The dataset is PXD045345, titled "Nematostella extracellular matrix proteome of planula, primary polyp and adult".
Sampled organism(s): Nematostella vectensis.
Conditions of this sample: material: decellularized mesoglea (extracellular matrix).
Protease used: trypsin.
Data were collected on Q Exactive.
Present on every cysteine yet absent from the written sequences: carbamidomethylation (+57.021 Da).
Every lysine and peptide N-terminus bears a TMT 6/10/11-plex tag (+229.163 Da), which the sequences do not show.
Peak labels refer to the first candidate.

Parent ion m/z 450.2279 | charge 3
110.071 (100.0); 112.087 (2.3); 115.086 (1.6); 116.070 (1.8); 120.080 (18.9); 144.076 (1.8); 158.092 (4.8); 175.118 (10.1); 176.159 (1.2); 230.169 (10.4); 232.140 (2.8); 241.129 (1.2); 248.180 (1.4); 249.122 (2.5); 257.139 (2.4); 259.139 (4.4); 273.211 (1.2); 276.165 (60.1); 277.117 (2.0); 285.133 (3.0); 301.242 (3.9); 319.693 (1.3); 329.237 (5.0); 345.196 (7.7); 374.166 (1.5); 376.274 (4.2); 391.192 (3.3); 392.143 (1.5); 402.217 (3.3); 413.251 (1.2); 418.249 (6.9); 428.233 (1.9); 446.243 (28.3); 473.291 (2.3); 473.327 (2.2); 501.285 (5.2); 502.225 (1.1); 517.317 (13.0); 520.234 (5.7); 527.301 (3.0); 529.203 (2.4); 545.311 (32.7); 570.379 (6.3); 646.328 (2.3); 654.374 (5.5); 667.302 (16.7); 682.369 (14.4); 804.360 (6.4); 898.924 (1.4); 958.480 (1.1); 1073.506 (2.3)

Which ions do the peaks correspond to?
175.12 = y1 +R; 276.17 = y2 +T; 391.19 = y3 +D; 520.23 = y4 +E; 667.30 = y5 +F; 804.36 = y6 +H; 345.20 = b1 +D; 446.24 = b2 +T; 545.31 = b3 +V; 682.37 = b4 +H; 958.48 = b6 +FE; 1073.51 = b7 +D; 158.09 = y1-NH3; 259.14 = y2-NH3; 374.17 = y3-NH3; 502.23 = y4-H2O; 428.23 = b2-H2O; 527.30 = b3-H2O; 418.25 = a2; 517.32 = a3; 654.37 = a4; 249.12 = FE-CO internal; 257.14 = HF-CO internal; 277.12 = FE internal; 285.13 = HF internal; 392.14 = FED internal; 529.20 = HFED internal; 110.07 = imm(H); 112.09 = imm(R-NH3); 120.08 = imm(F); 230.17 = whole tag

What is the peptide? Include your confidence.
{"DTVHFEDTR": "99%"}

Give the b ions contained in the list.
b1, b2, b3, b4, b6 and b7.